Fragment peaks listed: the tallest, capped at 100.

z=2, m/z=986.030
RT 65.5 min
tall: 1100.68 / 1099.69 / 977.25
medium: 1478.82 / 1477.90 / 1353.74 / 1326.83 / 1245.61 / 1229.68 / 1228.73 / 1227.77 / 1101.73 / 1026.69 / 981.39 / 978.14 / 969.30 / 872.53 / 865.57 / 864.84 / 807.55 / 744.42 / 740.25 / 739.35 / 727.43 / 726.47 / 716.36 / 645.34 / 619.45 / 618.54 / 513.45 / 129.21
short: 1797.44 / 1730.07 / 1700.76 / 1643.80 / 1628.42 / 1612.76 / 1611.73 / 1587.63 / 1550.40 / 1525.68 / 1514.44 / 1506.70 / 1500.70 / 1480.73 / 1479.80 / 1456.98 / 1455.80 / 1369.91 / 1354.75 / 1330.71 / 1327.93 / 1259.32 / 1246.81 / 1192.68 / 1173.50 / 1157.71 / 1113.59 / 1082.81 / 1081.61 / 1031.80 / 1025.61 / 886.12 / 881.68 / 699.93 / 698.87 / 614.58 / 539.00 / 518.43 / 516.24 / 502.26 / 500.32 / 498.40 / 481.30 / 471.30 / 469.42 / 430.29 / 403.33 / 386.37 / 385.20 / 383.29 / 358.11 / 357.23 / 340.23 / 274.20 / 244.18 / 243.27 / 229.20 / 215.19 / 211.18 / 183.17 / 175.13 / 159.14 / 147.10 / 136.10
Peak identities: 175.13 y1 | 403.33 y3 | 726.47 y6 | 1099.69 y9 | 1227.77 y10 | 614.58 y10^2 | 1326.83 y11 | 807.55 y14^2 | 243.27 b2 | 358.11 b3 | 645.34 b6 | 744.42 b7 | 872.53 b8 | 1245.61 b11 | 385.20 y3-H2O | 340.23 b3-H2O | 215.19 a2 | 716.36 a7 | 498.40 y4-H2O or b5-H2O | 516.24 b5 or y4 | 977.25 precursor-H2O^2 | 136.10 Y immonium | 727.43 y6 13C | 1100.68 y9 13C | 1228.73 y10 13C | 1327.93 y11 13C
Rank 1: LEDSAEVKPYIPLLNNR
Confidence: firm
Modifications: none | Explained intensity: 48% | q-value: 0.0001 | Precursor neutral mass: 1970.045 Da

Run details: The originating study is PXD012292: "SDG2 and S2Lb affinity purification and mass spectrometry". Sample source (organism): Arabidopsis thaliana. Experimental condition: material: seedlings; time: 10 days old. The protease used was trypsin. The data come from Orbitrap Fusion. Expect fragment mass errors of up to 0.5 m/z.